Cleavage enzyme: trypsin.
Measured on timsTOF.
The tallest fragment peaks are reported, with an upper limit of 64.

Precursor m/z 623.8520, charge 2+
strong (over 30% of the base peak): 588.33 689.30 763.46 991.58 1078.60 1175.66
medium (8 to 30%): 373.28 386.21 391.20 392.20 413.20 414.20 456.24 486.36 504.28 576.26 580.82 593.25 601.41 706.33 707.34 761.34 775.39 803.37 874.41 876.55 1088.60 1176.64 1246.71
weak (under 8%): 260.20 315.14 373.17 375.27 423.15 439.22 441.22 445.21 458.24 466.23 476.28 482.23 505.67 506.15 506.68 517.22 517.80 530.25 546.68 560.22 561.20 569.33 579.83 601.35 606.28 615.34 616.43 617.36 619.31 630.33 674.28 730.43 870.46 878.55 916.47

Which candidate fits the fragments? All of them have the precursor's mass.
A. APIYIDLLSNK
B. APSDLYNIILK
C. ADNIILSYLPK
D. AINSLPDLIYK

B (APSDLYNIILK).

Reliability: 99%
Fragment matches:
260.20: y2
373.28: y3
413.20: int PSDL
466.23: b5-H2O
486.36: y4
504.28: int LYNI
576.26: int PSDLY
579.83: y10-NH3++
588.33: y10++
615.34: precursor-NH3++
761.34: b7
763.46: y6
874.41: b8
876.55: y7
991.58: y8
1078.60: y9
1175.66: y10